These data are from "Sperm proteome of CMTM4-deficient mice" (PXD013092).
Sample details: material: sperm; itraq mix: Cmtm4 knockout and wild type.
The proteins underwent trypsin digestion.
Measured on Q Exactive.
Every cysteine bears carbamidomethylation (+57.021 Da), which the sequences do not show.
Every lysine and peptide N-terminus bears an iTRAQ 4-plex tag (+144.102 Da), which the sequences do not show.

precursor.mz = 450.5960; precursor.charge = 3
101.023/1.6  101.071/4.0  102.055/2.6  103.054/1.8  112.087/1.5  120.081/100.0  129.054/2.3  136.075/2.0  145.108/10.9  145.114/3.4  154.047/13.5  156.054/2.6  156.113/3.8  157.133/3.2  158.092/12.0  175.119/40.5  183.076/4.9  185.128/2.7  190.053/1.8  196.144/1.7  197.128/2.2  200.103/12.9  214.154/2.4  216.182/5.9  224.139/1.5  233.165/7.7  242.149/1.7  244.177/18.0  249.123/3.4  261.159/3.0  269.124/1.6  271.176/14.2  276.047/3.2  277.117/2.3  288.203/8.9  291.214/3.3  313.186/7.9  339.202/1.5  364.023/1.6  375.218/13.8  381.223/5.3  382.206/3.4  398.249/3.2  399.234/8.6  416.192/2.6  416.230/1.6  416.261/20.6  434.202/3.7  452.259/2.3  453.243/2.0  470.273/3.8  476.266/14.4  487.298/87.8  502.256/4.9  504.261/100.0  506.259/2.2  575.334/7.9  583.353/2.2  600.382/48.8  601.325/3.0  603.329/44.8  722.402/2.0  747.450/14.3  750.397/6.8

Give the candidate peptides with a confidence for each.
VMEVFLAQLR (very strong, 99%)

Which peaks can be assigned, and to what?
y1 175.119, y2 288.203, y3 416.261, y4 487.298, y5 600.382, y6 747.450, b1 244.177, b2 375.218, b3 504.261, b4 603.329, b5 750.397, y1-NH3 158.092, y2-NH3 271.176, y3-H2O 398.249, y3-NH3 399.234, y4-NH3 470.273, y5-NH3 583.353, a1 216.182, a3 476.266, a4 575.334, a5 722.402, internal LA-CO 157.133, internal LA 185.128, internal AQ 200.103, internal QL-CO 214.154, internal FL-CO 233.165, internal QL 242.149, internal FL 261.159, internal LAQ 313.186, Imm-Q 101.071, Imm-E 102.055, Imm-R-NH3 112.087, Imm-F 120.081, intact tag 145.108

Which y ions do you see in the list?
y1, y2, y3, y4, y5 and y6.

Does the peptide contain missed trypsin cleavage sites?
Count: 0.

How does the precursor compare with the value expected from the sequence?
The deviation from the calculated m/z of 450.5959 is +0.2 ppm.